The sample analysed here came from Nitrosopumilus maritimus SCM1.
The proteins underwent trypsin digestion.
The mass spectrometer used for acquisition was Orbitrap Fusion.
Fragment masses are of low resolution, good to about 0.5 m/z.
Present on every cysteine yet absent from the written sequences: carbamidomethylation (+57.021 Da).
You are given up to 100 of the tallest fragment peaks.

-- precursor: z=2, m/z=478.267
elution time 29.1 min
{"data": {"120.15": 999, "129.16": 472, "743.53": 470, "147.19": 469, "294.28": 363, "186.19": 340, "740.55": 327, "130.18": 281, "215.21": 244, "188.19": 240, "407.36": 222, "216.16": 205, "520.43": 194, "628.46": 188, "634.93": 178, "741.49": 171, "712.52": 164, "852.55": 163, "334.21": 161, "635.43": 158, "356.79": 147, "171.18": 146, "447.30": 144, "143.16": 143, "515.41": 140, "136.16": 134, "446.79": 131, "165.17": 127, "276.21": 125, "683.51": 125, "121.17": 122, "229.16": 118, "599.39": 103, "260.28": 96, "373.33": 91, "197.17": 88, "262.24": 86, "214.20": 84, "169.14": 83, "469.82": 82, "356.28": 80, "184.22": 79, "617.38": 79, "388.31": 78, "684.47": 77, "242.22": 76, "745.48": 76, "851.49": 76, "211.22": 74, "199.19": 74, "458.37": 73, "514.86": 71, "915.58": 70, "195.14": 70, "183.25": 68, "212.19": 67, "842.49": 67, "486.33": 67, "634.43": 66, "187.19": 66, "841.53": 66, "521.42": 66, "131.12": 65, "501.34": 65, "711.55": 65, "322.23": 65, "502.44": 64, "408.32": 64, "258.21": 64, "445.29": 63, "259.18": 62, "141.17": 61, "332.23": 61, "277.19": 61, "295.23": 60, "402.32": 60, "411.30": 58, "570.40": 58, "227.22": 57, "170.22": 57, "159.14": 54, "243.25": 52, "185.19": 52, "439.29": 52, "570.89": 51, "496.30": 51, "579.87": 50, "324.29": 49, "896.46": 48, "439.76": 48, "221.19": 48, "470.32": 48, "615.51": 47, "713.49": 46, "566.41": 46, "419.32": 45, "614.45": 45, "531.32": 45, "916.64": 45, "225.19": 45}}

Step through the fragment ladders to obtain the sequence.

Precursor neutral mass is 954.519 Da (m/z 478.267, charge state 2+).

y series, C-terminal end first, starting from the mass of water plus a proton (19.018):
y1 147.19: +128.17 = K/Q
y2 294.28: +147.09 = F
y3 407.36: +113.08 = L/I
y4 520.43: +113.07 = L/I
y5 683.51: +163.08 = Y
y6 740.55: +57.04 = G
y7 841.53: +100.98 = T
Taking the last y ion from MH+ leaves 114.00 = N

It matches NTGYLLFK, which is 954.517 Da by calculation. The mass differences alone cannot distinguish L from I or K from Q.

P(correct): 0.99
Identified fragments: y1 147.19; y2 294.28; y3 407.36; y4 520.43; y5 683.51; y6 740.55; y7 841.53; b2 216.16; y1-H2O 129.16; y2-H2O 276.21; b2-NH3 199.19; b4-NH3 419.32; b5-H2O 531.32; a2 188.19; Imm-F 120.15; Imm-Y 136.16; y6 isotope 741.49